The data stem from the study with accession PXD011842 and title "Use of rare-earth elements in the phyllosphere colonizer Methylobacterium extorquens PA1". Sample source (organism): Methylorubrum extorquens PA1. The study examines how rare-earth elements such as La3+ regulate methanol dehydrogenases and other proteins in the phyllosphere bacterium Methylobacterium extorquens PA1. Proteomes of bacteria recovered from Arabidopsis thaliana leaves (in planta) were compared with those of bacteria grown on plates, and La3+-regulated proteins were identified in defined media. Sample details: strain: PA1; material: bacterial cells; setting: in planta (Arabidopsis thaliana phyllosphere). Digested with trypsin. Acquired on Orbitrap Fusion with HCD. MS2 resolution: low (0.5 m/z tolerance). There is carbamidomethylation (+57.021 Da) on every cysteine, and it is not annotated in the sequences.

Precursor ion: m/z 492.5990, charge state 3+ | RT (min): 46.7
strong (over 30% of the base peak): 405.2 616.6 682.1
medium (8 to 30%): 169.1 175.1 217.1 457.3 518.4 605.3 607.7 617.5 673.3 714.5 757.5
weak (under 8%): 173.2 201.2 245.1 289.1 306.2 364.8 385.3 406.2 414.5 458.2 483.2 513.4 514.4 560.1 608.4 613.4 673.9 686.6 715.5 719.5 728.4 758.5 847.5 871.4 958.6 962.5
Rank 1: IMIRDGANSLVMR (99%)
Cleavages seen: 11 of 12 | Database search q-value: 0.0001 | Order taken from the database: G6-A7
Fragment ions:
| m/z | ion |
|---|---|
| 175.1 | y1 |
| 217.1 | a2 |
| 245.1 | b2 |
| 289.1 | y2-NH3 |
| 306.2 | y2 |
| 405.2 | y3 |
| 406.2 | y3 iso1 |
| 514.4 | b4 |
| 518.4 | y4 |
| 560.1 | y10(2+) |
| 605.3 | y5 |
| 607.7 | y11-H2O(2+) or y11-NH3(2+) |
| 616.6 | y11(2+) |
| 673.3 | y12-NH3(2+) or y12-H2O(2+) |
| 682.1 | y12(2+) |
| 719.5 | y6 |
| 757.5 | b7 |
| 758.5 | b7 iso1 |
| 847.5 | y8 |
| 871.4 | b8 |
| 962.5 | y9 |